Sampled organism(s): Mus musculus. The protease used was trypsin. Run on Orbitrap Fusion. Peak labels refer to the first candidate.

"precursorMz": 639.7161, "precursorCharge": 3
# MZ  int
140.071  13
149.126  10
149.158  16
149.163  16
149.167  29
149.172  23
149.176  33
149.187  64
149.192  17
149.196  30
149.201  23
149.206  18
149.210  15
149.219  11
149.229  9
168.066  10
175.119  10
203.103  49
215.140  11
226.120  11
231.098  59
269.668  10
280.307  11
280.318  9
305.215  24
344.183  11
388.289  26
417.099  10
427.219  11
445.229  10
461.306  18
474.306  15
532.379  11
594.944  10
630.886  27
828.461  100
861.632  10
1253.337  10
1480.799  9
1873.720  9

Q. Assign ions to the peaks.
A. y7 = 828.461 | b2 = 231.098 | a2 = 203.103 | y8 2+ = 630.886 | cleaved tag = 305.215 | y4 = 474.306 | b4-H2O = 427.219 | b3 = 344.183 | b4 = 445.229 | y1 = 175.119

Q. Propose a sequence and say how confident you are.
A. TEITIVK[TMTpro]PQESVLR
Certainty: almost certain
Close rivals: none found